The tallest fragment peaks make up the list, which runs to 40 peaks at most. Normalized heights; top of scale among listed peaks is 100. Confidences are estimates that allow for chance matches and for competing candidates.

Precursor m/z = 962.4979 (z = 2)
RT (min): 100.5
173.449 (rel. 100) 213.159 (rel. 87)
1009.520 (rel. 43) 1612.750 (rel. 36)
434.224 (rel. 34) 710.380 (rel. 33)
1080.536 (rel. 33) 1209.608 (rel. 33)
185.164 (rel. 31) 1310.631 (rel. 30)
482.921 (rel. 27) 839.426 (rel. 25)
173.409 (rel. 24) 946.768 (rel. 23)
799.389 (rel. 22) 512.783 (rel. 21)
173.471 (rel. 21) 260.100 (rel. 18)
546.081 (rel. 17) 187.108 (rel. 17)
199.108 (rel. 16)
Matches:
  VLVSNTTEAGIEYIGTEK (confidence 0.50)
  VLVSNTTEAGIEYLGTEK (confidence 0.50)
The I/L forms fit the peaks equally well.
Observed mass: 1922.981 Da
Ion assignments (first sequence):
185.164: a(2)
187.108: int VS
213.159: b(2)
434.224: y(4)
710.380: y(6)
839.426: y(7)
1009.520: y(9)
1080.536: y(10)
1209.608: y(11)
1310.631: y(12)
1612.750: y(15)

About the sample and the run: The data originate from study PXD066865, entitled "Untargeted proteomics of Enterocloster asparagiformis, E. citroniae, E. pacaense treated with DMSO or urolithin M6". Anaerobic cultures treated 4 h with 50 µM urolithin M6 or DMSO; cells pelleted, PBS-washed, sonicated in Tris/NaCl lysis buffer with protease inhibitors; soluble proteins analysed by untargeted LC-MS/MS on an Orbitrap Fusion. Experimental condition: material: cell lysate; treatment: vehicle (DMSO); time: 4 h. enzyme=trypsin. Spectra were acquired on Orbitrap Fusion.